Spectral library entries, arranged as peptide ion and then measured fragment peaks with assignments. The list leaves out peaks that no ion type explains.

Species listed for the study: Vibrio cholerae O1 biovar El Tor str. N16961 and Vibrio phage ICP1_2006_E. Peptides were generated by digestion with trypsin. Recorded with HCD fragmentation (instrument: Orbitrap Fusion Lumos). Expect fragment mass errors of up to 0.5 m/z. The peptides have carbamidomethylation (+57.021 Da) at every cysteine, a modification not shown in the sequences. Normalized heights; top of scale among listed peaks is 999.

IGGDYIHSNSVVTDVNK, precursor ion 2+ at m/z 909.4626
147.12	531	y1
171.04	265	b2
261.10	999	y2
343.10	447	b4
458.16	286	y4-NH3
478.18	902	a5
506.14	425	b5
532.12	264	y10++
675.17	437	y6
756.46	367	b7
Certainty: 0.99

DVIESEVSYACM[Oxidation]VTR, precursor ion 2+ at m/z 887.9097
175.12	317	y1
187.10	864	a2
215.07	999	b2
328.07	496	b3
457.14	232	b4
753.24	163	y6
1003.30	192	y8
1004.33	303	b9-H2O
1383.47	133	b12-NH3
Certainty: 0.99

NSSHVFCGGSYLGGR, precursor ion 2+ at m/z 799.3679
136.06	778	Imm-Y
158.03	256	y1-NH3
175.05	238	y1
202.05	267	b2
408.09	631	b4-H2O
426.07	999	b4
427.23	260	b4 isotope
525.07	364	b5
766.16	448	y8
926.22	884	y9
927.15	542	y9 isotope
1073.32	878	y10
1172.35	276	y11
Certainty: 0.99

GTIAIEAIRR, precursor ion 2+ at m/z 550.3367
157.06	361	y1-H2O
159.04	190	b2
175.07	999	y1
254.11	901	b3-H2O
272.08	309	b3
331.04	257	y2
343.13	273	b4
498.26	208	y4-NH3
627.23	272	y5-NH3
769.38	241	b8
811.42	218	y7-NH3
Certainty: 0.99

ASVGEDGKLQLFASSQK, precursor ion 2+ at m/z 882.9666
147.11	734	y1
159.07	661	b2
258.08	850	b3
275.16	415	y2
315.11	284	b4
362.08	999	y3
449.19	563	y4
520.23	698	y5
667.24	442	y6
780.29	461	y7
1021.39	439	y9
Certainty: 0.99

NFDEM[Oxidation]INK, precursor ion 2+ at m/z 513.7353
120.00	999	Imm-F
129.09	357	y1-H2O
147.06	173	y1
234.07	490	a2
243.09	66	y2-H2O
244.06	150	b2-H2O or y2-NH3
245.09	237	b2-NH3
261.07	411	y2
262.08	94	b2
374.08	206	y3
375.04	58	y3 isotope
457.10	126	y7++
521.22	74	y4
650.18	69	y5
765.24	92	y6
Certainty: 0.99